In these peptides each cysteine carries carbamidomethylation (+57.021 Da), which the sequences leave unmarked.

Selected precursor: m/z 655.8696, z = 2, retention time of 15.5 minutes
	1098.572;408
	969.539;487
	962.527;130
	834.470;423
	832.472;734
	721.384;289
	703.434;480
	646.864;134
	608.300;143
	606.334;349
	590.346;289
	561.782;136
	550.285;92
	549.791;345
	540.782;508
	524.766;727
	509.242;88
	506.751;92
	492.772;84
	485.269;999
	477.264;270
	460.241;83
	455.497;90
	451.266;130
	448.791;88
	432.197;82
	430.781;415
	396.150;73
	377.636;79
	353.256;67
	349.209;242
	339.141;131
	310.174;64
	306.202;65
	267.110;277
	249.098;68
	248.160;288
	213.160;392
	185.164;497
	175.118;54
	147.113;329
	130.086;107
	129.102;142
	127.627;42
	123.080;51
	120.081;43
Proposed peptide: VLEHQ(deam)LLQTTK (99%)
PTMs: deamidation on Q5; Precursor mass error: +0.4 ppm; Cleavages seen: 10 of 10; From protein: Thioredoxin domain-containing protein 9 (TXNDC9, O14530); Residues: 13-23; Protein's organism: Homo sapiens; Observed mass: 1309.725 Da
Interpreted peaks: {"y8++": 485.269, "y7": 832.472, "y9-H2O++": 540.782, "a2": 185.164, "y8": 969.539, "y6": 703.434, "b7": 834.470, "y9": 1098.572, "b2": 213.160, "y10++": 606.334, "y9++": 549.791, "y1": 147.113, "y5": 590.346, "b6": 721.384, "y2": 248.160, "internal EH": 267.110, "y4": 477.264, "y3": 349.209, "b5": 608.300, "y1-H2O": 129.102, "precursor-H2O++": 646.864, "b8": 962.527, "y1-NH3": 130.086, "y4-NH3": 460.241, "internal EHQ(deam)": 396.150, "internal EH-H2O": 249.098}

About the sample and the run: The sample was taken from Homo sapiens. Sample details: run type: fraction series; strain: HEK293; material: cells; fraction: 19. The proteins had been digested by trypsin. How were the ions fragmented? By HCD.